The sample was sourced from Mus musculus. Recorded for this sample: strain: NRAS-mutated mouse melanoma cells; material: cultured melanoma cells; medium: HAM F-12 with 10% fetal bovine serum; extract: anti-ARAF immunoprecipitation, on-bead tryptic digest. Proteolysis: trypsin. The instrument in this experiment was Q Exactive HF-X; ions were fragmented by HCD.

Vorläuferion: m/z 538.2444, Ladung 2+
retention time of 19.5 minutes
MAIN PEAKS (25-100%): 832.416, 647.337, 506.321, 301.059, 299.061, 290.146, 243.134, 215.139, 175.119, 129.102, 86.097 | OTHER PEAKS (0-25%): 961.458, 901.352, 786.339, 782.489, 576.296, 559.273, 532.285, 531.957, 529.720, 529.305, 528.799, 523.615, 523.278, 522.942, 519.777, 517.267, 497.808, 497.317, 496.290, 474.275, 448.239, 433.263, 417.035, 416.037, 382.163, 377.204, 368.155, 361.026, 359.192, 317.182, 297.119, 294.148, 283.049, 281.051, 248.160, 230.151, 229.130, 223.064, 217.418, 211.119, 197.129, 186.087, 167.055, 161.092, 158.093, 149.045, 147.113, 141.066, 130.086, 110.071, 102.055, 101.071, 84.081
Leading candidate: RYSTYDDR
Estimated probability: 75%
Annotated peaks:
158.093	y1-NH3
175.119	y1
290.146	y2
529.720	prec-NH3^2
786.339	b6
901.352	b7